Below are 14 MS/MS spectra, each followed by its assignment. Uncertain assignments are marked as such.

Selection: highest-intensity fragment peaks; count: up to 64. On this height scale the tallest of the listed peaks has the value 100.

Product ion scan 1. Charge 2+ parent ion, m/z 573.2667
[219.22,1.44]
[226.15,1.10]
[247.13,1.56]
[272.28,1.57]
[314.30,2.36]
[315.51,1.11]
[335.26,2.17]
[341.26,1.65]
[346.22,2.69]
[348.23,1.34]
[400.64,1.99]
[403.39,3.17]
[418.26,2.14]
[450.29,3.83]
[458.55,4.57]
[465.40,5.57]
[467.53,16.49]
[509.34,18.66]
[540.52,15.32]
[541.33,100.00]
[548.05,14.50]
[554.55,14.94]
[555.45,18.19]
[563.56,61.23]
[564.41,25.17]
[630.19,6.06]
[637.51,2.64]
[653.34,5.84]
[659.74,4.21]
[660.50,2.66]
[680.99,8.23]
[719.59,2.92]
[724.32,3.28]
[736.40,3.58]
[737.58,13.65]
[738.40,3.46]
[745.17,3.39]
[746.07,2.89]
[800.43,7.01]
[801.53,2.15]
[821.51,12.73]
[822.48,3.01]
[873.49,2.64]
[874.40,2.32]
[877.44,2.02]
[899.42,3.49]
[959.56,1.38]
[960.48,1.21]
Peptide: M[Oxidation]VVM[Dioxidation]HPMPR (about even, 40%)
Explained peaks: y(2)+ (272.28); y(3)+ (403.39); y(5)+ (637.51); y(6)+ (800.43); y(7)+ (899.42); y(7)++ (450.29); b(3)+ (346.22); b(4)+ (509.34); a(2)+ (219.22); y(6)+ 13C (801.53)

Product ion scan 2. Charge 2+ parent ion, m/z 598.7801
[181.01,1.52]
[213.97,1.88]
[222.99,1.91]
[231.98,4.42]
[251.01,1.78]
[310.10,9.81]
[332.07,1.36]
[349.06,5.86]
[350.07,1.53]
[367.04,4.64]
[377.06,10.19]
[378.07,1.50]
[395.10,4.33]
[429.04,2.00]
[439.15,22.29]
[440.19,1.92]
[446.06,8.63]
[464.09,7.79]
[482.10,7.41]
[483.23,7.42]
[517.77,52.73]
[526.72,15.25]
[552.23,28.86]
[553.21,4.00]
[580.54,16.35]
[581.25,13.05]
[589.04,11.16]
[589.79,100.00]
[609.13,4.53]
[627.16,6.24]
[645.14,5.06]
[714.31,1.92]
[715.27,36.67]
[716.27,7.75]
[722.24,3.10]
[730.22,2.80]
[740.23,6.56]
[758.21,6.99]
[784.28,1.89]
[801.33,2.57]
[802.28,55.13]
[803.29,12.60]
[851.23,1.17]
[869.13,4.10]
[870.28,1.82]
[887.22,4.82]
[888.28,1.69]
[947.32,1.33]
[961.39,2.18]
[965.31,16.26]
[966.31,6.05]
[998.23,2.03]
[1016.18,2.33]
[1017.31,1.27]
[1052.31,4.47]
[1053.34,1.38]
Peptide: SGSYSYLEER[Label:13C(6)] (almost certain, 99%)
Theoretical neutral mass: 1195.5453 Da
Bonds covered: 8 of 9
Source protein: Protein phosphatase 1 regulatory subunit 12A (PPP1R12A, O14974)
Explained peaks: y(1)+ (181.01); y(2)+ (310.10); y(3)+ (439.15); y(4)+ (552.23); y(5)+ (715.27); y(6)+ (802.28); y(7)+ (965.31); y(7)++ (483.23); y(8)+ (1052.31); y(8)++ (526.72); b(3)+ (231.98); b(4)+ (395.10); b(5)+ (482.10); b(6)+ (645.14); b(7)+ (758.21); b(8)+ (887.22); y(5)-H2O++ (349.06); y(6)-H2O+ (784.28); y(7)-H2O+ (947.32); y(8)-H2O++ (517.77); b(3)-H2O+ (213.97); b(4)-H2O+ (377.06); b(5)-H2O+ (464.09); b(6)-H2O+ (627.16); b(7)-H2O+ (740.23); b(9)-H2O+ (998.23); a(4)+ (367.04); a(7)+ (730.22); precursor-H2O++ (589.79); b(4)-H2O+ 13C (378.07); y(3)+ 13C (440.19); y(4)+ 13C (553.21); y(5)+ 13C (716.27); y(6)+ 13C (803.29); b(8)+ 13C (888.28); y(7)+ 13C (966.31); y(8)+ 13C (1053.34)

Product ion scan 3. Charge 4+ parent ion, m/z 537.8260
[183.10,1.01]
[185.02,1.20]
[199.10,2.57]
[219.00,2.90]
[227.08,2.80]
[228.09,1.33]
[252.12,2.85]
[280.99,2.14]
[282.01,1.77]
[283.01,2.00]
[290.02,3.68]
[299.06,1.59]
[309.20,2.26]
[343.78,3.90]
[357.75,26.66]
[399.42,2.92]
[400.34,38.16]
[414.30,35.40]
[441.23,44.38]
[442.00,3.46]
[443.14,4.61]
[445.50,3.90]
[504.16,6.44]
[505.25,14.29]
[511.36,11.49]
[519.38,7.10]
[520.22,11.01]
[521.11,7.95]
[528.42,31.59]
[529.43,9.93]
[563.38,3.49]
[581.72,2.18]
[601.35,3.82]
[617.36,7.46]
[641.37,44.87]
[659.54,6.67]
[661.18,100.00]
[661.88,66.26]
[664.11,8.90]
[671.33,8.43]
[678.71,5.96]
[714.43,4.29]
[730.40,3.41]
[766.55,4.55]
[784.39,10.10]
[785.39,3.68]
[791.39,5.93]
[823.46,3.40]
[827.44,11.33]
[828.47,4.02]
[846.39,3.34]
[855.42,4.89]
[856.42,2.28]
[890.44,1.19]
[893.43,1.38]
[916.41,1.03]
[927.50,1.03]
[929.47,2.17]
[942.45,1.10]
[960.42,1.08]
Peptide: LLER[Label:13C(6)]VPIPVK[Label:2H(4)]ESIEEPSAK[Label:2H(4)] (almost certain, 99%)
Theoretical neutral mass: 2147.2749 Da
Bonds covered: 6 of 18
Source protein: U5 small nuclear ribonucleoprotein 200 kDa helicase (SNRNP200, O75643)
Explained peaks: y(6)+ (664.11); y(10)++ (563.38); y(12)++ (661.18); y(12)+++ (441.23); y(14)++ (766.55); y(14)+++ (511.36); y(17)+++ (641.37); b(2)+ (227.08); b(5)+ (617.36); b(6)+ (714.43); b(6)++ (357.75); b(7)+ (827.44); b(7)++ (414.30); y(8)-H2O+ (846.39); y(14)-H2O+++ (505.25); a(2)+ (199.10); b(7)+ 13C (828.47)

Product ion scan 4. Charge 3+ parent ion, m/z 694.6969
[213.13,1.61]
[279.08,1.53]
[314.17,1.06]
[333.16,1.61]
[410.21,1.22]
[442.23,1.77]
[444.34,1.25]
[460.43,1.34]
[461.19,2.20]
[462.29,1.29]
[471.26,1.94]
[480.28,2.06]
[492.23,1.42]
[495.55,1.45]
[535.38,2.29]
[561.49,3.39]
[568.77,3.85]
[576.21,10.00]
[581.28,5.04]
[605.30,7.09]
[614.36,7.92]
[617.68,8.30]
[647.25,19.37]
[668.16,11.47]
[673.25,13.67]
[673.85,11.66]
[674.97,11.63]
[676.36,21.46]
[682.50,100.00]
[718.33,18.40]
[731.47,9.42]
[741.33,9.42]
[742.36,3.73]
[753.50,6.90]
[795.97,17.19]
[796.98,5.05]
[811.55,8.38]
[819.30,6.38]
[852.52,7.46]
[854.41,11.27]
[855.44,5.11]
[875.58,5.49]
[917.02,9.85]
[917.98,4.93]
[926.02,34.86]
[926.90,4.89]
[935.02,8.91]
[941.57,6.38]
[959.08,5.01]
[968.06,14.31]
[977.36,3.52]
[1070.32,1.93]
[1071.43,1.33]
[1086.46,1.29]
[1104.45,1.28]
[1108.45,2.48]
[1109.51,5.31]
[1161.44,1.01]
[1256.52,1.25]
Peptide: M[Oxidation]LAQKSGNIINMSSVASSVK with an M+1 precursor (more likely than not, 75%)
Explained peaks: y(16)++ (811.55); b(9)++ (480.28); b(15)++ (795.97); b(9)-H2O+ (941.57); a(6)+ (647.25)

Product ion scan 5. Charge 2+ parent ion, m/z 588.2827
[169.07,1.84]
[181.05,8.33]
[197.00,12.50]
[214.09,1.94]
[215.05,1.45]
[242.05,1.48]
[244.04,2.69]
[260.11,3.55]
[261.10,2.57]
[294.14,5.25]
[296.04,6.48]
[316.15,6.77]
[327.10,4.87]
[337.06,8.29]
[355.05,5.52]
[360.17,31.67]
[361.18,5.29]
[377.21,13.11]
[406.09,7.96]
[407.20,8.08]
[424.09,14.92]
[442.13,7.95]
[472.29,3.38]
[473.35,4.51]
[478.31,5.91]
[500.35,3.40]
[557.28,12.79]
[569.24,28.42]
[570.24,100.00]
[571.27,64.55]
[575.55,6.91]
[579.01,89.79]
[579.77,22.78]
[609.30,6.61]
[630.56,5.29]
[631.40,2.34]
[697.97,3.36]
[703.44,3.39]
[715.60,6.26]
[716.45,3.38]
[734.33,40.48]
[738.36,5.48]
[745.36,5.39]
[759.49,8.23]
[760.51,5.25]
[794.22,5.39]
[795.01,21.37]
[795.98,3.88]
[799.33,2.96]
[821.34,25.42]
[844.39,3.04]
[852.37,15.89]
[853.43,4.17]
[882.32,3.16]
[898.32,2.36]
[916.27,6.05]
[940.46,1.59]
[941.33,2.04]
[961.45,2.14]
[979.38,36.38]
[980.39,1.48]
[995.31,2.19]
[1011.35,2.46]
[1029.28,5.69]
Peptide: C[Carbamidomethyl]YNEMALIR[Label:13C(6)] (about even, 45%)
Explained peaks: y(1)+ (181.05); y(2)+ (294.14); y(3)+ (407.20); y(4)+ (478.31); y(5)+ (609.30); y(6)+ (738.36); y(7)+ (852.37); b(7)+ (882.32); b(8)+ (995.31); a(2)+ (296.04); precursor-H2O++ (579.01); y(7)+ 13C (853.43)

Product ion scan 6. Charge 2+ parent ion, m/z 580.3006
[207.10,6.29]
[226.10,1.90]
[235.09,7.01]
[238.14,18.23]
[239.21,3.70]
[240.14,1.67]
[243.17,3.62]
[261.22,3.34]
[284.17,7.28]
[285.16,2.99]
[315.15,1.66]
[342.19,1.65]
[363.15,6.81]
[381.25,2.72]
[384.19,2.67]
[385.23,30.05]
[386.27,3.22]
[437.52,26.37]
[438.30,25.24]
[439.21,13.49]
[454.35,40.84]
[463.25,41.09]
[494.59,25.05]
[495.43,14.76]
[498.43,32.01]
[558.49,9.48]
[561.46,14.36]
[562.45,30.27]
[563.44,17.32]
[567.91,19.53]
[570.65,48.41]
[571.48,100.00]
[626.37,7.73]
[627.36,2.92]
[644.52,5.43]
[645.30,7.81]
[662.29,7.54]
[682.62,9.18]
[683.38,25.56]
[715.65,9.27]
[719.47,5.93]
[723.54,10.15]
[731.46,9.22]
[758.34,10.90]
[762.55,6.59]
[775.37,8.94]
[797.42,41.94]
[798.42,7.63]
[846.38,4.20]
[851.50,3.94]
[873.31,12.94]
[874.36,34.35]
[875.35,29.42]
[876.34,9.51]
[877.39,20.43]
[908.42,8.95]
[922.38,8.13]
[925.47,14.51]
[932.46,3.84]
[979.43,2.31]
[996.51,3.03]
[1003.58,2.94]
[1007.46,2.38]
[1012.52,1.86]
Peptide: YAQNGQLFGR[Label:13C(6)] (almost certain, 99%)
Theoretical neutral mass: 1158.5877 Da
Bonds covered: 9 of 9
Source protein: Probable helicase with zinc finger domain (HELZ, P42694)
Explained peaks: y(2)+ (238.14); y(3)+ (385.23); y(4)+ (498.43); y(5)+ (626.37); y(6)+ (683.38); y(7)+ (797.42); y(8)+ (925.47); y(8)++ (463.25); y(9)+ (996.51); b(2)+ (235.09); b(3)+ (363.15); b(6)+ (662.29); b(7)+ (775.37); b(8)+ (922.38); b(9)+ (979.43); y(8)-NH3+ (908.42); b(6)-NH3+ (645.30); b(7)-NH3+ (758.34); a(2)+ (207.10); precursor-H2O++ (571.48); y(3)+ 13C (386.27); y(5)+ 13C (627.36); y(7)+ 13C (798.42)

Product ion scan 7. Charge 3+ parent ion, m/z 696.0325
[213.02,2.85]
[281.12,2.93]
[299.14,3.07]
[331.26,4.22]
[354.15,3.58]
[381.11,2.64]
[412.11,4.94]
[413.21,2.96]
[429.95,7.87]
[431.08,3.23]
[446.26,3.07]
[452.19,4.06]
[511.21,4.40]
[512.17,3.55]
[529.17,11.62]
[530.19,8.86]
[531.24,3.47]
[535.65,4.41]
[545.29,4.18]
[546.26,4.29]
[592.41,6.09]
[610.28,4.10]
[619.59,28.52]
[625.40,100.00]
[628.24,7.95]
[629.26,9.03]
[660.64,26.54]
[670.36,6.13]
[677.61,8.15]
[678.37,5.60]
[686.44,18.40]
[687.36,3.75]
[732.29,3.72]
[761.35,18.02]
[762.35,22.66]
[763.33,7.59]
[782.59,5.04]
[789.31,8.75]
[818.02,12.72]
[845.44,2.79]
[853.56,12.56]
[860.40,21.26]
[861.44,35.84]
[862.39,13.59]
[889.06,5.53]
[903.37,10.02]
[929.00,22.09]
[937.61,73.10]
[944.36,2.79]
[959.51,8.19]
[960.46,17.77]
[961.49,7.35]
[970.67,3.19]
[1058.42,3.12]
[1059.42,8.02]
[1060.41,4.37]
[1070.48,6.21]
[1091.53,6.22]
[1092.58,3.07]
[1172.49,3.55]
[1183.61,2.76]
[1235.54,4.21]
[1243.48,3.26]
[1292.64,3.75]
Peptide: [Delta:H(2)C(2)]-ADPAAASHPLLLNGDATVAQK (highly likely, 85%)
Theoretical neutral mass: 2085.0855 Da
Bonds covered: 13 of 20
Source protein: Interferon-induced GTP-binding protein Mx1 (MX1, P20591)
Explained peaks: y(5)+ (546.26); y(7)+ (732.29); y(8)+ (789.31); y(9)+ (903.37); y(13)++ (670.36); y(15)++ (782.59); y(16)++ (818.02); y(17)++ (853.56); y(18)++ (889.06); y(19)++ (937.61); y(19)+++ (625.40); b(2)+ (213.02); b(4)+ (381.11); b(5)+ (452.19); b(7)+ (610.28); b(11)+ (1070.48); b(12)+ (1183.61); b(14)++ (677.61); b(20)++ (970.67); y(5)-NH3+ (529.17); b(16)-NH3++ or b(16)-H2O++ (762.35); y(19)-NH3++ or y(19)-H2O++ (929.00)

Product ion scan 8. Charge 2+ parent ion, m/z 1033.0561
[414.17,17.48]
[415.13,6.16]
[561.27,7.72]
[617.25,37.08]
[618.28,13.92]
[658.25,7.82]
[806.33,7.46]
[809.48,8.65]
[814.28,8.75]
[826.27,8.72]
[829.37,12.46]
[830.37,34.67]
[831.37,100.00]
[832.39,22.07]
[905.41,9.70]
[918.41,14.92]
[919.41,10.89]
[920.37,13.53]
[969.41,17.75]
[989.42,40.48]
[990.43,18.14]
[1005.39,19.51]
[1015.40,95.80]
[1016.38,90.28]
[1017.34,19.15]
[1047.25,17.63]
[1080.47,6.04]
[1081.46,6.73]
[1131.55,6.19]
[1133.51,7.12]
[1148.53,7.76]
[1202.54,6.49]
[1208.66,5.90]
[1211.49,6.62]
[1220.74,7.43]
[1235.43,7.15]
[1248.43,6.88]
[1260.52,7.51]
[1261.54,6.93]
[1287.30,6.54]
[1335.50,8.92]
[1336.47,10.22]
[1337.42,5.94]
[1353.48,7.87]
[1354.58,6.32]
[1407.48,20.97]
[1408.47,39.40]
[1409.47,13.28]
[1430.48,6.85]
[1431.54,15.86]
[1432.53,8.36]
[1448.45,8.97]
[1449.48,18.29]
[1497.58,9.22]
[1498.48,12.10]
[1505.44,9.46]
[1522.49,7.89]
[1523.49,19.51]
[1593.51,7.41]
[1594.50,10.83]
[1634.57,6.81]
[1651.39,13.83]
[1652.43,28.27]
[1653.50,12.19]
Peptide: VLFIC[Carbamidomethyl]TANVTDTIPEPLR[Label:13C(6)] (less likely, 30%)
Explained peaks: y(5)+ (617.25); y(7)+ (831.37); y(9)+ (1047.25); y(11)+ (1260.52); b(12)+ (1335.50); b(13)+ (1448.45); y(7)-NH3+ (814.28); b(13)-H2O+ (1430.48); b(13)-NH3+ (1431.54); y(5)+ 13C (618.28); y(7)+ 13C (832.39); y(11)+ 13C (1261.54)

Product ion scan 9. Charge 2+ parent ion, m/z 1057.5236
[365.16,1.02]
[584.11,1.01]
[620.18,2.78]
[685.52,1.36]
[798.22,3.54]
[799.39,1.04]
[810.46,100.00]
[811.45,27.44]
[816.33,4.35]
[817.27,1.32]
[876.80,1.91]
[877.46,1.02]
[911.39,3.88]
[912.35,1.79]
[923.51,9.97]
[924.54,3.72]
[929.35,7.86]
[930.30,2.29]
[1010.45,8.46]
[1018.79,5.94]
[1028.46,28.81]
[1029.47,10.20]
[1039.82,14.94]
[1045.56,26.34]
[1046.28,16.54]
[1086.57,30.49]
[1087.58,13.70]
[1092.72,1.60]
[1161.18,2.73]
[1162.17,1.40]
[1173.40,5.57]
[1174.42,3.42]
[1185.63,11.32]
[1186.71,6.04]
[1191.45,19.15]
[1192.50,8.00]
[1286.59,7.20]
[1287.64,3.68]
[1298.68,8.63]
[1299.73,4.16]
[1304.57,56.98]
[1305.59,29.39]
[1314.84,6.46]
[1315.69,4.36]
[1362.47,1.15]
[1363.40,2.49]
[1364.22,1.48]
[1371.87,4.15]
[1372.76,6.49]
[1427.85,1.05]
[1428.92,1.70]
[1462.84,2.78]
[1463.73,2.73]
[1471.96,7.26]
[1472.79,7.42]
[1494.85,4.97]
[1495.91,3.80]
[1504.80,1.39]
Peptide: [Acetyl]-EC[Carbamidomethyl]C[Carbamidomethyl]QPVLVYIPPQAELR (about even, 40%)
Explained peaks: y(7)+ (810.46); y(8)+ (923.51); y(9)+ (1086.57); y(10)+ (1185.63); y(11)+ (1298.68); y(13)+ (1494.85); b(4)+ (620.18); b(6)+ (816.33); b(7)+ (929.35); b(8)+ (1028.46); b(9)+ (1191.45); b(10)+ (1304.57); b(6)-H2O+ (798.22); b(7)-H2O+ (911.39); b(8)-H2O+ (1010.45); b(9)-H2O+ (1173.40); b(10)-H2O+ (1286.59); y(7)+ 13C (811.45); b(6)+ 13C (817.27); y(8)+ 13C (924.54); b(7)+ 13C (930.30); b(8)+ 13C (1029.47); y(9)+ 13C (1087.58); y(10)+ 13C (1186.71); b(9)+ 13C (1192.50); y(11)+ 13C (1299.73); b(10)+ 13C (1305.59); y(13)+ 13C (1495.91)

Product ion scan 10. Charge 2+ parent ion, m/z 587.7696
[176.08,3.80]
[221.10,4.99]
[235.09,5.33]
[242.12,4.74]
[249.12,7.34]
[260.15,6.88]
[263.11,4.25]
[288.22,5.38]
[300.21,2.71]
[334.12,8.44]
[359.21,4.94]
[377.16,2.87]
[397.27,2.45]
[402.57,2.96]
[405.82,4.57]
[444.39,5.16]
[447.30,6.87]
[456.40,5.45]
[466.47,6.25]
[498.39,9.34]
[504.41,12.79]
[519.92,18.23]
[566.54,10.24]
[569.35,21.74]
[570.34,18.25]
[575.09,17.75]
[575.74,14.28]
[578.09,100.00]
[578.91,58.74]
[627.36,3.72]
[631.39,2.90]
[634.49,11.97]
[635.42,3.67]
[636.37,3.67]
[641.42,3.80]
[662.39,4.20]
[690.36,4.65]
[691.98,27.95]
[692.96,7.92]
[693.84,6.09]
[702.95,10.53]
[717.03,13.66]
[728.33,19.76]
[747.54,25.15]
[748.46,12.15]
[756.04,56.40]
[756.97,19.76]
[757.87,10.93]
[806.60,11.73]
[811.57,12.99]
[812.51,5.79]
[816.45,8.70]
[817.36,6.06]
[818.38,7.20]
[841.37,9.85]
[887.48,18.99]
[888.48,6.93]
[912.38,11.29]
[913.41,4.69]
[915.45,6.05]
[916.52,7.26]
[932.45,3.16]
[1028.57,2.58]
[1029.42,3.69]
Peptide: DFALDSEESR[Label:13C(6)] (less likely, 35%)
Explained peaks: y(3)+ (397.27); y(6)+ (728.33); y(7)+ (841.37); y(8)+ (912.38); b(2)+ (263.11); b(3)+ (334.12); b(4)+ (447.30); b(6)-H2O+ (631.39); a(2)+ (235.09); y(8)+ 13C (913.41)

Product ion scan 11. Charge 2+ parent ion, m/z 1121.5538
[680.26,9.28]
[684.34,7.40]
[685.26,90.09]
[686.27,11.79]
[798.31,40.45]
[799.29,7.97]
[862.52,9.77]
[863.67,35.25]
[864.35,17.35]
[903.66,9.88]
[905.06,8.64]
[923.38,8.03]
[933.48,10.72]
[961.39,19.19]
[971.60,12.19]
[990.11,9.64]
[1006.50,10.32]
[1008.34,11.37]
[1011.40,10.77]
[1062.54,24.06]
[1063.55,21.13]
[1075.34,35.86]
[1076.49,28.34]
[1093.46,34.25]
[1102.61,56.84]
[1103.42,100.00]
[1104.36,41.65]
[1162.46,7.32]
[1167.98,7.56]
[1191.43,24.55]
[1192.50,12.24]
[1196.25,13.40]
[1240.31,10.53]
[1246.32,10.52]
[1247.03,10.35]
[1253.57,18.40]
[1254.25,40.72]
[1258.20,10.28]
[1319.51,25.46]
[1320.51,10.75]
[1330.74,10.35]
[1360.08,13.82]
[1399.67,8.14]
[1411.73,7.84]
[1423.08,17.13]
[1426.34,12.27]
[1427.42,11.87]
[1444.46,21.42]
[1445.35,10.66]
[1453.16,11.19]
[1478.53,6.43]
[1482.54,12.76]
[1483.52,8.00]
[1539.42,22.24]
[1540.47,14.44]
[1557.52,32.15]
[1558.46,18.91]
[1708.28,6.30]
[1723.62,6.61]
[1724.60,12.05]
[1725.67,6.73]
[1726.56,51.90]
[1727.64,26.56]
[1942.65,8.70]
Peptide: IWSEPFYQETYLPYMIR[Label:13C(6)] (almost certain, 99%)
Theoretical neutral mass: 2241.0912 Da
Bonds covered: 9 of 16
Source protein: DNA-dependent protein kinase catalytic subunit (PRKDC, P78527)
Explained peaks: y(5)+ (685.26); y(6)+ (798.31); y(7)+ (961.39); y(8)+ (1062.54); y(9)+ (1191.43); y(10)+ (1319.51); y(11)+ (1482.54); y(13)+ (1726.56); y(13)++ (863.67); y(15)+ (1942.65); b(7)+ (923.38); b(11)+ (1444.46); b(12)+ (1557.52); b(9)-H2O+ (1162.46); y(5)+ 13C (686.27); y(6)+ 13C (799.29); y(9)+ 13C (1192.50); y(10)+ 13C (1320.51); b(11)+ 13C (1445.35); y(11)+ 13C (1483.52); b(12)+ 13C (1558.46); y(13)+ 13C (1727.64)

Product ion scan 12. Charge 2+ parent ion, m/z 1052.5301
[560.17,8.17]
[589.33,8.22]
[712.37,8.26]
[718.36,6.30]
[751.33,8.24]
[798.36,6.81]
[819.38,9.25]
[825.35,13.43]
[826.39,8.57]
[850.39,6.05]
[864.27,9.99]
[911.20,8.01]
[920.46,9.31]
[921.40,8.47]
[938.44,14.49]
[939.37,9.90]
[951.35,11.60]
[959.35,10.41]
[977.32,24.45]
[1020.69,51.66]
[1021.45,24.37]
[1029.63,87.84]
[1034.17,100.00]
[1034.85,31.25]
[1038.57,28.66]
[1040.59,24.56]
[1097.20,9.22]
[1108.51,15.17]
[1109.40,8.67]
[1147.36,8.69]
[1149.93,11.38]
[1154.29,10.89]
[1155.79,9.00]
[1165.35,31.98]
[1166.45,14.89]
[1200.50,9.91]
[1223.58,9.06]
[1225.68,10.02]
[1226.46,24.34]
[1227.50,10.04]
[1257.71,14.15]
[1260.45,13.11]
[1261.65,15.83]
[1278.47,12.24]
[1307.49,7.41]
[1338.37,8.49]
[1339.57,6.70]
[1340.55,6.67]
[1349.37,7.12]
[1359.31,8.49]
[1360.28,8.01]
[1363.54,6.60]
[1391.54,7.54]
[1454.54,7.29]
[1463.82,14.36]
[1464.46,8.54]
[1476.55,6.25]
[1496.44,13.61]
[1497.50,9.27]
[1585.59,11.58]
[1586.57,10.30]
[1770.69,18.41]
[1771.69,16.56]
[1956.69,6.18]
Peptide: YGINTTDIFQTVDLWEGK[Label:2H(4)] (more likely than not, 70%) or PGGVSGPSWLQPPGTGAAQSPR (less likely, 10%)
Explained peaks, taking the likeliest candidate: y(6)+ (751.33); y(8)+ (951.35); y(10)+ (1226.46); y(12)+ (1454.54); y(15)+ (1770.69); y(10)+ 13C (1227.50); y(15)+ 13C (1771.69)

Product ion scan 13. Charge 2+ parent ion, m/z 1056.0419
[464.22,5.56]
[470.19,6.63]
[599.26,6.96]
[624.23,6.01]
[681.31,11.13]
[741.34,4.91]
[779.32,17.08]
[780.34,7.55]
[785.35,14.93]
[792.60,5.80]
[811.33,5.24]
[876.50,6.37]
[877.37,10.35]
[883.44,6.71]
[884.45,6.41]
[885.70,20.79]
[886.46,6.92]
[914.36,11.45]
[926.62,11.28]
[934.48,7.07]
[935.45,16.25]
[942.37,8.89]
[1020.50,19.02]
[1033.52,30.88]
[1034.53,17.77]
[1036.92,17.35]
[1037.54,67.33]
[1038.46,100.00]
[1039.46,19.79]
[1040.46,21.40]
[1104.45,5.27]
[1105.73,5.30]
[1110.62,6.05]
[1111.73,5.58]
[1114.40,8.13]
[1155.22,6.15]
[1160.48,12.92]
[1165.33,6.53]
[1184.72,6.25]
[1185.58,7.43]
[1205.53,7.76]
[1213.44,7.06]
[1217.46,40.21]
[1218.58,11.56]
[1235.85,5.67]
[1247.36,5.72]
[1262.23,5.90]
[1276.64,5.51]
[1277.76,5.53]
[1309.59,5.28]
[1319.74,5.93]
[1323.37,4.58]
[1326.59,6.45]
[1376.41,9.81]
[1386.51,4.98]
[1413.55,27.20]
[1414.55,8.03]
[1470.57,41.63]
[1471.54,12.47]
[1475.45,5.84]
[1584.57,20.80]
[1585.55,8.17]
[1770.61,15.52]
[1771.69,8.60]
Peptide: QIVWNGPVGVFEWEAFAR[Label:13C(6)] (almost certain, 99%)
Theoretical neutral mass: 2110.0732 Da
Bonds covered: 11 of 17
Source protein: Phosphoglycerate kinase 1 (PGK1, P00558)
Explained peaks: y(4)+ (470.19); y(5)+ (599.26); y(6)+ (785.35); y(7)+ (914.36); y(9)+ (1160.48); y(10)+ (1217.46); y(12)+ (1413.55); y(13)+ (1470.57); y(14)+ (1584.57); y(15)+ (1770.61); y(15)++ (885.70); y(16)++ (935.45); b(12)+ (1326.59); b(5)-NH3+ (624.23); b(6)-NH3+ (681.31); b(8)-NH3+ (877.37); b(9)-NH3+ (934.48); b(12)-NH3+ (1309.59); y(10)+ 13C (1218.58); y(12)+ 13C (1414.55); y(13)+ 13C (1471.54); y(14)+ 13C (1585.55); y(15)+ 13C (1771.69)

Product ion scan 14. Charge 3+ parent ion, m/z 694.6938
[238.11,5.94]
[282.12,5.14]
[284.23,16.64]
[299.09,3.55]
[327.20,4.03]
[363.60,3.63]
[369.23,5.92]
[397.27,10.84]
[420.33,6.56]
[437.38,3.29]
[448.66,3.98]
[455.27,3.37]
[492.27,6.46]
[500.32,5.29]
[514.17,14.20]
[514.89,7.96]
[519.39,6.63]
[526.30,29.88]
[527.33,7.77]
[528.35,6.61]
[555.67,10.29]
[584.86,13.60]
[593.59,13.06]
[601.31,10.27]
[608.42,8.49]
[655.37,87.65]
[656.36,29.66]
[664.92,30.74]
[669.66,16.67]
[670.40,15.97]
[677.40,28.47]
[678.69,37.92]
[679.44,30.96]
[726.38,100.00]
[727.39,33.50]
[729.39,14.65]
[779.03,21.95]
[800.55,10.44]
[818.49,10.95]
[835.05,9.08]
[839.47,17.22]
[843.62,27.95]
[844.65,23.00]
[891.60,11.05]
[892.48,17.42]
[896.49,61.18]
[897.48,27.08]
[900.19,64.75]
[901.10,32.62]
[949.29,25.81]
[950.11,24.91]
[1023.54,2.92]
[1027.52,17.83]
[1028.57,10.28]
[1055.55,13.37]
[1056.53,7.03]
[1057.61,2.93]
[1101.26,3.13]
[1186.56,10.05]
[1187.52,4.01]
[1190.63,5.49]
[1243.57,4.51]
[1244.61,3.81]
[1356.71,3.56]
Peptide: TK[Label:13C(6)15N(2)]YSLQYYMGLAEELVR[Label:13C(6)15N(4)] (almost certain, 99%)
Theoretical neutral mass: 2081.0622 Da
Bonds covered: 13 of 16
Source protein: Pyruvate carboxylase, mitochondrial (PC, P11498)
Explained peaks: y(2)+ (284.23); y(3)+ (397.27); y(4)+ (526.30); y(5)+ (655.37); y(6)+ (726.38); y(6)++ (363.60); y(7)+ (839.47); y(7)++ (420.33); y(8)+ (896.49); y(8)++ (448.66); y(9)+ (1027.52); y(9)++ (514.17); y(10)+ (1190.63); y(11)++ (677.40); b(2)+ (238.11); b(5)+ (601.31); b(6)+ (729.39); b(7)+ (892.48); b(8)+ (1055.55); b(9)+ (1186.56); b(9)++ (593.59); b(10)+ (1243.57); b(11)+ (1356.71); b(11)++ (678.69); b(13)++ (779.03); b(14)++ (843.62); b(15)++ (900.19); b(16)++ (949.29); b(8)-H2O++ (519.39); b(9)-H2O++ (584.86); y(4)+ 13C (527.33); y(5)+ 13C (656.36); y(6)+ 13C (727.39); y(8)+ 13C (897.48); y(9)+ 13C (1028.57); b(8)+ 13C (1056.53); b(9)+ 13C (1187.52); b(10)+ 13C (1244.61)

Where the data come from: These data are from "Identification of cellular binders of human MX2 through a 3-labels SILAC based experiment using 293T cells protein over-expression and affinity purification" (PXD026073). Sample origin: Homo sapiens. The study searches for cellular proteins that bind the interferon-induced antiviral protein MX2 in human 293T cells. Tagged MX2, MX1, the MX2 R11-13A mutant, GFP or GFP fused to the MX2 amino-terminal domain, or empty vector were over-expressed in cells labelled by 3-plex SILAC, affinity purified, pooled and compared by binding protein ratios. The digest was prepared with trypsin. Instrument of acquisition: LTQ Orbitrap Velos. Fragments were measured at unit resolution, so match them within 0.5 m/z.